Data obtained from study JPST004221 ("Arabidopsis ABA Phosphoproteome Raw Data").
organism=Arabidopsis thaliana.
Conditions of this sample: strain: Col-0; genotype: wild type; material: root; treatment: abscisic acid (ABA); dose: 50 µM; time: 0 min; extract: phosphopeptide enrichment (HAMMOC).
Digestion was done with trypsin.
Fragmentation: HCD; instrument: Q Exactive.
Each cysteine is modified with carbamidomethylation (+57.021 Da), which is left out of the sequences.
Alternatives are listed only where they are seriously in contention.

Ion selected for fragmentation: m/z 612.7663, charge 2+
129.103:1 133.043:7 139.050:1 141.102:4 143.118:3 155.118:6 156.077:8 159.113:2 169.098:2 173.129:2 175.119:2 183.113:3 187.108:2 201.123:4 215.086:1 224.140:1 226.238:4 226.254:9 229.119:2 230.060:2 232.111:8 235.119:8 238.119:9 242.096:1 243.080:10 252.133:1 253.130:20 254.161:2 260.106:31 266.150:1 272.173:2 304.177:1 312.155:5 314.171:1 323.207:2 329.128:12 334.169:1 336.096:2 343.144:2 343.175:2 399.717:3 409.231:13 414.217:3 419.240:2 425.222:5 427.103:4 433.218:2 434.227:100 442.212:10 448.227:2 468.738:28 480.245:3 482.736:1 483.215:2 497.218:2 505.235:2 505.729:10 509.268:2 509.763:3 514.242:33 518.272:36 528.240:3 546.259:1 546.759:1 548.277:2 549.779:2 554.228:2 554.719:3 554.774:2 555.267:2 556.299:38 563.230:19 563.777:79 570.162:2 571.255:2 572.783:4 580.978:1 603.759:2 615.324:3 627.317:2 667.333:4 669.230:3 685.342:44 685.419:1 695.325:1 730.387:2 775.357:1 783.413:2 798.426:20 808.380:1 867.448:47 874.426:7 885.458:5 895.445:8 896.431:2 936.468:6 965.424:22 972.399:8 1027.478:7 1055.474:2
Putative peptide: VCS[Phospho]LEFRPH
Conf.: near certain, 99%
Elemental formula: C50H78N15O17PS
Error: +1.8 ppm
Cleavages seen: 8 of 8
Measured neutral mass: 1223.518 Da
Specificity: one end was not made by the enzyme
Identified fragments: 133.043 immonium C(cam), 156.077 y1, 232.111 a2, 235.119 y2-H2O, 242.096 b2-H2O, 253.130 y2, 254.161 internal RP, 260.106 b2, 304.177 internal FR, 329.128 b3-H3PO4, 334.169 y5-H2O^2, 343.175 y5^2, 399.717 y6^2, 409.231 y3, 427.103 b3, 433.218 internal EFR, 434.227 y7-H3PO4^2, 442.212 b4-H3PO4, 483.215 y7^2, 514.242 y8-H3PO4^2, 554.228 y8-H2O^2, 554.719 y8-NH3^2, 556.299 y4, 563.230 y8^2, 563.777 precursor-H3PO4^2, 570.162 internal CS[Phospho]LE, 571.255 b5-H3PO4, 603.759 precursor-H2O^2, 667.333 y5-H2O, 669.230 b5, 685.342 y5, 798.426 y6, 867.448 y7-H3PO4, 874.426 b7-H3PO4, 965.424 y7, 972.399 b7, 1027.478 y8-H3PO4